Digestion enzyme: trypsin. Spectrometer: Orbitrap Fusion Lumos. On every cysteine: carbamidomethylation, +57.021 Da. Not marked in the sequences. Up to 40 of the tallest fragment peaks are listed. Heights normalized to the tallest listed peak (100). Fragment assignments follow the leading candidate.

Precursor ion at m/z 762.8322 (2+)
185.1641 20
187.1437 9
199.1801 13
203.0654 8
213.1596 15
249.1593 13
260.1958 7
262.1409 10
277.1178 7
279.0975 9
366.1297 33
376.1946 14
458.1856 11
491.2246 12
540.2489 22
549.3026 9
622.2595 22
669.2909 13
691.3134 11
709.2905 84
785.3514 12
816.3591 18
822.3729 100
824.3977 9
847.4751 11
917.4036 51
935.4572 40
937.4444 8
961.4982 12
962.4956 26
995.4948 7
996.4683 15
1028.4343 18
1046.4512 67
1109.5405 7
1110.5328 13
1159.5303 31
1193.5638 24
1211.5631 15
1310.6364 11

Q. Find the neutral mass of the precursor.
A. 1523.650 Da. Working: subtract the proton mass 1.00728 from the m/z, then multiply by 2.

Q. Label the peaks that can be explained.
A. 262.1409 y2 +DK, 540.2489 y4 +FM, 669.2909 y5 +E, 816.3591 y6 +F, 917.4036 y7 +T, 1046.4512 y8 +E, 1159.5303 y9 +L, 203.0654 b2 +SD, 366.1297 b3 +Y, 1028.4343 y8-H2O, 277.1178 internal FE, 279.0975 internal DY

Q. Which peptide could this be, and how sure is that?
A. SDYLETFEFMDK
How sure: almost certain
Not ruled out: -
Another precursor seems to contribute: VLYDAEISQIHQSVTDTNVILSMDNSR/4 at m/z 762.88, with 213.1596 b2, 376.1946 y3, 622.2595 y5, 709.2905 y6, 822.3729 y7, 935.4572 y8